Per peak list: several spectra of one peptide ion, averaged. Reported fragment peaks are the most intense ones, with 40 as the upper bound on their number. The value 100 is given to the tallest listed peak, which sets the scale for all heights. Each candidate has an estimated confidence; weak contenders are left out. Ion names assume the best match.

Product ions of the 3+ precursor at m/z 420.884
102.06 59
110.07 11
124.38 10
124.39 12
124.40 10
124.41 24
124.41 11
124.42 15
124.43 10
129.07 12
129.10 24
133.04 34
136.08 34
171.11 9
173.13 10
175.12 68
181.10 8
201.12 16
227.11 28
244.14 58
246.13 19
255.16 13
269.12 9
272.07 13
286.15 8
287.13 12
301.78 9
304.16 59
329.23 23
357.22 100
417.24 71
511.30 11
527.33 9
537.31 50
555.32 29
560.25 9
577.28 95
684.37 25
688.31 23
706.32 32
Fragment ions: 102.06 Imm-E | 133.04 Imm-C(cam) | 175.12 y1 | 227.11 b2-NH3 | 244.14 b2 | 286.15 y2-H2O | 287.13 y2-NH3 | 304.16 y2 | 329.23 a3 | 357.22 b3 | 417.24 y3 | 527.33 a5 | 537.31 b5-H2O | 555.32 b5 | 560.25 y4-NH3 | 577.28 y4 | 684.37 b6 | 688.31 y5-H2O | 706.32 y5
First choice: SRIPTEC(+57.02)IER (99%)
Monoisotopic mass: 1259.6292 Da
Backbone bonds with an ion: 7 of 9
Residues the ladder does not order: S1-R2, P4-T5

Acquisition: In terms of species, the sample is from Escherichia coli. The peptide ions were fragmented by HCD.